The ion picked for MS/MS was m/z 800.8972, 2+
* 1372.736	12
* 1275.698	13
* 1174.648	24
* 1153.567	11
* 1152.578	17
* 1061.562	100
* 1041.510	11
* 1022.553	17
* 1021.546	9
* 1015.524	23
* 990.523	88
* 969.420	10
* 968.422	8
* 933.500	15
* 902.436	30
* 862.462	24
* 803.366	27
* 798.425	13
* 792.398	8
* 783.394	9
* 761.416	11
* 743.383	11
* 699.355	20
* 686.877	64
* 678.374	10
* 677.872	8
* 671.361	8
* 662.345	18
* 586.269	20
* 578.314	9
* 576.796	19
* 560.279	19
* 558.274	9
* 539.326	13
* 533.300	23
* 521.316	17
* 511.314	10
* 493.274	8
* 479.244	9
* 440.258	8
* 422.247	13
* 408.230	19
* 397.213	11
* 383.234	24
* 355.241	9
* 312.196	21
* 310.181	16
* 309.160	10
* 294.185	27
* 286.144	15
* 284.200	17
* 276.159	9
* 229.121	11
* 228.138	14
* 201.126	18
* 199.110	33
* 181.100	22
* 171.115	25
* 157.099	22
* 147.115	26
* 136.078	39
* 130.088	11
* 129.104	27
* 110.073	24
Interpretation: DIGYHLVGADYSYK, near certain
Modified residues: none; Chemical formula: C74H105N17O23; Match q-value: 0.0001; Protein's organism: Carnobacterium maltaromaticum; Precursor neutral mass: 1599.780 Da
What each peak is: 110.07 is H immonium, 129.10 is y1-H2O, 130.09 is y1-NH3, 136.08 is Y immonium, 147.12 is y1, 201.13 is a2, 229.12 is b2, 286.14 is b3, 310.18 is y2, 397.21 is y3, 558.27 is a5, 560.28 is y4, 576.80 is y10 2+, 586.27 is b5, 671.36 is a6, 699.36 is b6, 743.38 is y13 2+, 798.43 is b7, 803.37 is y7, 902.44 is y8, 1015.52 is y9, 1041.51 is b10, 1152.58 is y10
Probably co-isolated: VGAPTIAGATVEGTVEK, 2+, precursor 800.44. Ions: 157.10 is b2, 228.14 is b3, 276.16 is y2, 533.30 is y5, 539.33 is b6, 662.35 is y6, 761.42 is y7, 862.46 is y8, 933.50 is y9, 990.52 is y10, 1061.56 is y11, 1174.65 is y12, 1275.70 is y13

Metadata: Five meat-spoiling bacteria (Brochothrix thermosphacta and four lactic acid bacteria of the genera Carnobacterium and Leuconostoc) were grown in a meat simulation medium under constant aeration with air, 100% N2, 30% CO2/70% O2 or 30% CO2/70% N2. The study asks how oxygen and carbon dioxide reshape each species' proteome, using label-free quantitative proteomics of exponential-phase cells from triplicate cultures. The protein sample was treated with trypsin for digestion. Instrument: Q Exactive HF-X (fragmentation by HCD).